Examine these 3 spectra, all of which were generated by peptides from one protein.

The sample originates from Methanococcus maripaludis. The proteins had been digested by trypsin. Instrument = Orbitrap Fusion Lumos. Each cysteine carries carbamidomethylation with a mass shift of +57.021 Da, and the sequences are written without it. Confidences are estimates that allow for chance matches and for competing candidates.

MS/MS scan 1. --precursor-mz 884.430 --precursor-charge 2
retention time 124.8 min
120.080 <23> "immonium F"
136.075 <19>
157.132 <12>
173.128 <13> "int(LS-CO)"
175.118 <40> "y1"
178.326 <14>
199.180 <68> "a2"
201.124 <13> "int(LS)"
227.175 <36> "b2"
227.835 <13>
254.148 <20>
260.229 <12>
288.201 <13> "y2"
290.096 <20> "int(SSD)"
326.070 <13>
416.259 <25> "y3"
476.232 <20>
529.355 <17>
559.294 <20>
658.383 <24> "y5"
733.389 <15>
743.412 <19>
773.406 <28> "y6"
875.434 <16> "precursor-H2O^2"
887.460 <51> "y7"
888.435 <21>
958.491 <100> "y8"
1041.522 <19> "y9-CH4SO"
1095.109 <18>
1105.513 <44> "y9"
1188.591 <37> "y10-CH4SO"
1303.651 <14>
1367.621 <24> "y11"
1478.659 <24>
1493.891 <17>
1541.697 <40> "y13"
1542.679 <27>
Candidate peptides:
1. ILSSDFM(+15.99)ANDEIQIR 0.99

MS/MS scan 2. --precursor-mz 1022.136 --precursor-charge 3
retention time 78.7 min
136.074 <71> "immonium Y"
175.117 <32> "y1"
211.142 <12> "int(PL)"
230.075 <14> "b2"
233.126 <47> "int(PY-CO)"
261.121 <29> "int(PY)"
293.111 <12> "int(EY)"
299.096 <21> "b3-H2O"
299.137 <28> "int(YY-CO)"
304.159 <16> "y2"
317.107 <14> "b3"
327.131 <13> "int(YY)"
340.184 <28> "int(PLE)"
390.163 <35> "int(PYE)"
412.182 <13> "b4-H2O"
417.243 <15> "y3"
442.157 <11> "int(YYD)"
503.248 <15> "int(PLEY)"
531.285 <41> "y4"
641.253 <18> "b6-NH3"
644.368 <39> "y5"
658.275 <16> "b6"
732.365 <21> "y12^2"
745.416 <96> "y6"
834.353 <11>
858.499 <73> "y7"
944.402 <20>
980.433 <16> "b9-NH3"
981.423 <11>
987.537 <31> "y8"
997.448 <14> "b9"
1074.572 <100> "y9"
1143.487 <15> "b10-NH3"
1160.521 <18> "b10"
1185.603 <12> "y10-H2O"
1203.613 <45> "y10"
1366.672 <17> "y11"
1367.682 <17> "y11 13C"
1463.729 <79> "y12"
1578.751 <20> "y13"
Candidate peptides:
1. DNSLNNPLEYYYDPYESEITLNIER 0.99

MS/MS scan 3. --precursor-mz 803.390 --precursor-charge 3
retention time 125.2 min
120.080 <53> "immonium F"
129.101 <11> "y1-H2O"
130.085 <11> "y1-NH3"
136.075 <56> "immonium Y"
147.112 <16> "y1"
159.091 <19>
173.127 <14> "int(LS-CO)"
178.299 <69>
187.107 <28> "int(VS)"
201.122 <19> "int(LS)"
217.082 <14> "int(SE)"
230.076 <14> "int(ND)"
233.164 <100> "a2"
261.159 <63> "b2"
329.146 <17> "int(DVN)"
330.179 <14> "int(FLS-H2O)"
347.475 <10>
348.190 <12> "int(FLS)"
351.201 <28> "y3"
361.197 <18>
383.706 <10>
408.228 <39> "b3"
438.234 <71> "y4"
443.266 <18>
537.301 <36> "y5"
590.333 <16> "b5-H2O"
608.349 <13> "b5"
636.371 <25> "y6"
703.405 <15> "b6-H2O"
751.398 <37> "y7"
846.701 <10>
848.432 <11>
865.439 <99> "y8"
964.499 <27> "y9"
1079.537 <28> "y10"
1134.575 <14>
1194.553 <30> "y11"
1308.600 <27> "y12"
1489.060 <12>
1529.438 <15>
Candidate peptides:
1. FIFLSLSEYNDDVNDVVSGFK 0.99

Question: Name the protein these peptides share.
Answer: Abortive phage infection protein C-terminal domain-containing protein (MMP0481, Q6LZZ2).

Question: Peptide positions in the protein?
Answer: FIFLSLSEYNDDVNDVVSGFK (147-167), DNSLNNPLEYYYDPYESEITLNIER (193-217), ILSSDFMANDEIQIR (372-386).

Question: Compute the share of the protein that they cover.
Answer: Sequence coverage is 9% (61 of 650 residues).